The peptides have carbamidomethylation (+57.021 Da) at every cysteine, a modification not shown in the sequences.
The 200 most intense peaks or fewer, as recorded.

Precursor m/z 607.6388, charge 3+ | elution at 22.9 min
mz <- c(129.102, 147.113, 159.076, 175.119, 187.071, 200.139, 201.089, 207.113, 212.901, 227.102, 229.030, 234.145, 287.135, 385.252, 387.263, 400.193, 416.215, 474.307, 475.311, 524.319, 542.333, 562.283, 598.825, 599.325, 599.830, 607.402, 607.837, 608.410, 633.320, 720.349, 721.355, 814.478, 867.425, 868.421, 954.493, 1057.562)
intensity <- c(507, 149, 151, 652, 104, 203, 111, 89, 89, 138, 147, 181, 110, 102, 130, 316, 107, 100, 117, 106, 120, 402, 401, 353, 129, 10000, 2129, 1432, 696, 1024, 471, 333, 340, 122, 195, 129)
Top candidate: AKIQTPEGEFSAEQASK - very high
Molecular formula: C78H125N21O29; Calculated monoisotopic mass: 1819.8952 Da; Share of listed intensity explained: 24%; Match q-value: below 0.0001; Species: Caulobacter vibrioides; Residues whose order the peaks leave open: A1-K2, I3-T5, P6-E9, E13-A15
Identified fragments:
720.35,y7
633.32,y6
129.10,y1-H2O
721.36,y7 isotope
562.28,y5
867.43,y8
200.14,b2
954.49,b9
234.15,y2
159.08,internal SA
147.11,y1
227.10,internal PE
868.42,y8 isotope
542.33,b5
201.09,internal AE
287.14,internal QAS
416.22,y4-NH3
524.32,b5-H2O
187.07,internal EG

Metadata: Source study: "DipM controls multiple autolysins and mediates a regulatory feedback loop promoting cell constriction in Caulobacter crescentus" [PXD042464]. Sample source (organism): Caulobacter vibrioides. The study maps protein interaction partners of the cell-division regulator DipM and its autolysin targets in Caulobacter crescentus by crosslinking co-immunoprecipitation and mass spectrometry. These runs belong to the SdpA-FLAG bait experiment, in which the FLAG-tagged lytic transglycosylase SdpA is compared with an untagged SdpA control strain. Protein cleavage by trypsin. Run on Q Exactive Plus, fragmented with HCD.